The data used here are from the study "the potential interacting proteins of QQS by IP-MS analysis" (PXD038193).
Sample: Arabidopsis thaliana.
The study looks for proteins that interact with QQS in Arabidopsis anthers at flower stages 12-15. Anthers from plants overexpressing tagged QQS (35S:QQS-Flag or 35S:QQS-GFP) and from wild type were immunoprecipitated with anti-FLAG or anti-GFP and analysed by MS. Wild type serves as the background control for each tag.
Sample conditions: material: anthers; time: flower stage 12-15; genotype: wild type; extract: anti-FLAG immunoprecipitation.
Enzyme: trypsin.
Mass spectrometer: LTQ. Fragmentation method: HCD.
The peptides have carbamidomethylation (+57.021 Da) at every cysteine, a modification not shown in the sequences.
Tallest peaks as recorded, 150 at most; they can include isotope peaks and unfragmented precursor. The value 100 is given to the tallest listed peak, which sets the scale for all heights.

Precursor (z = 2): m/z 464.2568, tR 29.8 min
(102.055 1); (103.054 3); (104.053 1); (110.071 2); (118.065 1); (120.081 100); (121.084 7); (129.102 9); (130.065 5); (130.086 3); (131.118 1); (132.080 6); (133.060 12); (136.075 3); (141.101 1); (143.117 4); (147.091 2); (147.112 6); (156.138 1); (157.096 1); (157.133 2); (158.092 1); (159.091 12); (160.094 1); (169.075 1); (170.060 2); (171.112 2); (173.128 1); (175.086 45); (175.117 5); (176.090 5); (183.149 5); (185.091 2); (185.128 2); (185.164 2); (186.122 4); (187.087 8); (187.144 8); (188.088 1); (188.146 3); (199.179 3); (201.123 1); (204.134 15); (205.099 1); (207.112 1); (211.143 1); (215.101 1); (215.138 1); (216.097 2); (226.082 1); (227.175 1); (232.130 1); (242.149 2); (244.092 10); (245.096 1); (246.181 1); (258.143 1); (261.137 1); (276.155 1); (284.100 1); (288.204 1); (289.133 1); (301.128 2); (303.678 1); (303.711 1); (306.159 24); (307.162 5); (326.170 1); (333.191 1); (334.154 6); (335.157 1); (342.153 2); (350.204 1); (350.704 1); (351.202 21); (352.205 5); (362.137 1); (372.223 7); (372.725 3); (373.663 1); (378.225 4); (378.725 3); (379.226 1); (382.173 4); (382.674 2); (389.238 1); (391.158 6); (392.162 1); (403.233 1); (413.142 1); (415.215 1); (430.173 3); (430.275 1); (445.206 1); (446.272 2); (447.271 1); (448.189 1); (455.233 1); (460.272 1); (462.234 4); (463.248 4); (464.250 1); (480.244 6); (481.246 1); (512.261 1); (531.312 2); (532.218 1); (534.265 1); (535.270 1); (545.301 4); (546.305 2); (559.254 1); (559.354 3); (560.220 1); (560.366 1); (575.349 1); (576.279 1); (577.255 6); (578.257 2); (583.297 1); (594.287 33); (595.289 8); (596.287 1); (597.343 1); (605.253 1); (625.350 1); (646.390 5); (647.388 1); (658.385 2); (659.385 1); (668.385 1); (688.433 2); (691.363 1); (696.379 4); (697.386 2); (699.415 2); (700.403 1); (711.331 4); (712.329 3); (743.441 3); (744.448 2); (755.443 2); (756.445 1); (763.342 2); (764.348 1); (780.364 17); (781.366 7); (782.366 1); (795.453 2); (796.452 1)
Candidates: no reliable match
Measured neutral mass: 926.499 Da